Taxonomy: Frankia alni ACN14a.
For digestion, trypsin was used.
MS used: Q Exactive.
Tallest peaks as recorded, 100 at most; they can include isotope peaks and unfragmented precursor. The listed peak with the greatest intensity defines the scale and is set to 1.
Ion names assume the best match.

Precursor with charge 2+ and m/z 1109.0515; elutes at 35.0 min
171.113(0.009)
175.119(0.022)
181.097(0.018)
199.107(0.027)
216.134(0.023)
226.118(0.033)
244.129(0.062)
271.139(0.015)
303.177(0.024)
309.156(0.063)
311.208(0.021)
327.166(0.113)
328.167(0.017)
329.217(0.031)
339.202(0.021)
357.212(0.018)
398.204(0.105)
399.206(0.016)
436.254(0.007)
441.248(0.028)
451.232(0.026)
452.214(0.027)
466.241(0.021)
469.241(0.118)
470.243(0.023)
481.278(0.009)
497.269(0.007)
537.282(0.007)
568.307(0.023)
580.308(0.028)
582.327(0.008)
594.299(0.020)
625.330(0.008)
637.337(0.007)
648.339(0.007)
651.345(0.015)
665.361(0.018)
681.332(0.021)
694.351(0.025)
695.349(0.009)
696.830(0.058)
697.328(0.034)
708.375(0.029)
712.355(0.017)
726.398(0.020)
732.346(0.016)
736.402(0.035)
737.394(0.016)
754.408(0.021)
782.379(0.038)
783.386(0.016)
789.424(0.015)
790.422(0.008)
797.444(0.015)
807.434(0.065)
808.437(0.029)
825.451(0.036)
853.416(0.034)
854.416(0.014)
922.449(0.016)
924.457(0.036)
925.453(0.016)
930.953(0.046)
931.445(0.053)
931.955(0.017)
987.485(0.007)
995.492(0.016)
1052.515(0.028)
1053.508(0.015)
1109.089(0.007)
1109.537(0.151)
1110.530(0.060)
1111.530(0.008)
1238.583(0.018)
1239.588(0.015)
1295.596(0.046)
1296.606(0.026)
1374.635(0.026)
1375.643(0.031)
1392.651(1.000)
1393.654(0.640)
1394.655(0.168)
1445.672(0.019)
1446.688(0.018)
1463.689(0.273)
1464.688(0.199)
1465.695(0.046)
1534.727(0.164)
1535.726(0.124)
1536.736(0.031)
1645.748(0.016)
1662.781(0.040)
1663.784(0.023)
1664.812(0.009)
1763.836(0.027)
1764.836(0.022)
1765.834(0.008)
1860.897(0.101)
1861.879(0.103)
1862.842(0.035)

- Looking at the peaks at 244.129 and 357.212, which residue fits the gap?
  A residue mass of 113.084, that of leucine or isoleucine (L/I), matches the observed gap of 113.083.

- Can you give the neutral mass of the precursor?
  Result 2216.088 Da; calc: (m/z − 1.00728) × 2.

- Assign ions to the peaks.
  175.119	y1 +R
303.177	y3 +GA
466.241	y4 +Y
537.282	y5 +A
594.299	y6 +G
681.332	y7 +S
782.379	y8 +T
853.416	y9 +A
924.457	y10 +A
995.492	y11 +A
1052.515	y12 +G
1238.583	y14 +EG
1295.596	y15 +G
1392.651	y16 +P
696.830	y16^2
1463.689	y17 +A
732.346	y17^2
1534.727	y18 +A
1662.781	y19 +Q
1763.836	y20 +T
1860.897	y21 +P
930.953	y21^2
987.485	y22^2 +L
244.129	b3 +VGS
357.212	b4 +L
754.408	b8
825.451	b9 +A
1374.635	y16-H2O
1445.672	y17-H2O
1645.748	y19-NH3
226.118	b3-H2O
339.202	b4-H2O
436.254	b5-H2O
665.361	b7-H2O
736.402	b8-H2O
807.434	b9-H2O
216.134	a3
329.217	a4
171.113	int(PT-CO)
181.097	int(PT-H2O)
199.107	int(PT)
271.139	int(QAA)
309.156	int(PTQ-H2O)
327.166	int(PTQ)
398.204	int(PTQA)
469.241	int(PTQAA)
328.167	int(PTQ) iso1
399.206	int(PTQA) iso1
470.243	int(PTQAA) iso1
697.328	y16^2 iso1
783.386	y8 iso1
808.437	b9-H2O iso1
854.416	y9 iso1
925.453	y10 iso1
1239.588	y14 iso1
1296.606	y15 iso1
1375.643	y16-H2O iso1
1393.654	y16 iso1
1394.655	y16 iso2
1464.688	y17 iso1
1465.695	y17 iso2
1535.726	y18 iso1
1536.736	y18 iso2
1663.784	y19 iso1
1764.836	y20 iso1
1765.834	y20 iso2

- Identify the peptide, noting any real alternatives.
  VGSLPTQAAPGEGGAAATSGAYGAR (very high)

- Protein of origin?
  HTH cro/C1-type domain-containing protein (FRAAL5443, Q0REN2), residues 120 to 144.

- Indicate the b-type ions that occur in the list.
  b3, b4, b8 and b9.